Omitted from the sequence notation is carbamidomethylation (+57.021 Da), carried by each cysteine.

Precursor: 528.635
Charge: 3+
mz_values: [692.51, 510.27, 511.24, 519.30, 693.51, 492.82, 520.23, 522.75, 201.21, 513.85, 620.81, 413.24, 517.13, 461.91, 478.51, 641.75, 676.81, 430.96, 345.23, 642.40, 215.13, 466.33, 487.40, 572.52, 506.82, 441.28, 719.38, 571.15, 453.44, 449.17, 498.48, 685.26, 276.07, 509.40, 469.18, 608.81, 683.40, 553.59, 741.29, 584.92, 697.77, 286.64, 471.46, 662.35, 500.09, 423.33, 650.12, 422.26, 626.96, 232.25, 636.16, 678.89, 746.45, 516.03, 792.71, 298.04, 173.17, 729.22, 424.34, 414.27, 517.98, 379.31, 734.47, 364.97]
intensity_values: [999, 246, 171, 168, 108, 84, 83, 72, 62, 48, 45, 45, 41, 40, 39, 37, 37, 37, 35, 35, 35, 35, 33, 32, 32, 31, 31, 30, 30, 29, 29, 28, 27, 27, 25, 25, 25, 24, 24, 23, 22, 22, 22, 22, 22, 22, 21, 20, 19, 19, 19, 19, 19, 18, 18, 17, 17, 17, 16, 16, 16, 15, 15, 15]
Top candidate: SITDVIHVFQVLGR (confident)
PTMs: none | Theoretical neutral mass: 1582.8831 Da | From protein: Shikimate dehydrogenase substrate binding N-terminal domain-containing protein (KP509_30G051000, A0A8T2R3C3) | Position in protein: 164-177 | Protein's organism: Ceratopteris richardii | Observed mass: 1582.883 Da | Residues the ladder does not order: S1-I2, T3-I6, H7-V8, Q10-V11, L12-R14
Assigned peaks:
ion	m/z
y12++	692.51
b2+	201.21
y8++	478.51
y3+	345.23
y5+	572.52
y6+	719.38

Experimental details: The sample was obtained from Ceratopteris richardii. The sample: run type: fraction series; material: frond extract; extract: native extract, size exclusion chromatography. For digestion, trypsin was used. Which instrument? Orbitrap Fusion. The fragment scans are low resolution (about ±0.5 m/z).